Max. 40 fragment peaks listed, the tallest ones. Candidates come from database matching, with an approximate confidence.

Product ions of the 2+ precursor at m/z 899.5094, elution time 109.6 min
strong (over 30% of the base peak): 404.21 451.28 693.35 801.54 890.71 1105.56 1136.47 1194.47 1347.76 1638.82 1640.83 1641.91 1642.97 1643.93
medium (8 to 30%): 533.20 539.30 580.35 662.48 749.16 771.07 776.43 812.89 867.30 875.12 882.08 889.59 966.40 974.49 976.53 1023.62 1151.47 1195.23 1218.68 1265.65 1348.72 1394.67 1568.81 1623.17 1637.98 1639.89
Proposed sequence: [TMTpro]-VEELNSEIEK[TMTpro] (confidence 0.99)
Formula: C66[13C]14H134N14[15N]4O27
Monoisotopic mass: 1797.0017 Da
Precursor error: +1.4 ppm
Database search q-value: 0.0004
Observed mass: 1797.004 Da
Fragment ions: 404.21 is b1 | 451.28 is y1 | 533.20 is b2 | 580.35 is y2 | 662.48 is b3 | 693.35 is y3 | 889.59 is b5 | 890.71 is precursor-H2O²⁺ | 976.53 is b6 | 1023.62 is y6 | 1105.56 is b7 | 1136.47 is y7 | 1218.68 is b8 | 1265.65 is y8 | 1347.76 is b9 | 1348.72 is b9 isotope | 1394.67 is y9

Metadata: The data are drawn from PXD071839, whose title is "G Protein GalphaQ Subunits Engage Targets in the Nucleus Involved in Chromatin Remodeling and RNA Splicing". The sample originates from Homo sapiens. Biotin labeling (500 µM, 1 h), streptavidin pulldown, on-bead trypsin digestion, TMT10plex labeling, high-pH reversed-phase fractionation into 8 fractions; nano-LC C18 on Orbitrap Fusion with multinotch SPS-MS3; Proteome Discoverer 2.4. The sample: strain: HEK293A; material: cells; extract: streptavidin pulldown of biotinylated proteins; multiplexed conditions: Galphaq(Q209L)-TurboID, Galphaq(wild type)-TurboID, TurboID-CaaX control. Peptides were produced with trypsin as the protease. The peptide ions were fragmented by CID; the mass spectrometer was Orbitrap Fusion. Fragments were measured at unit resolution, so match them within 0.5 m/z.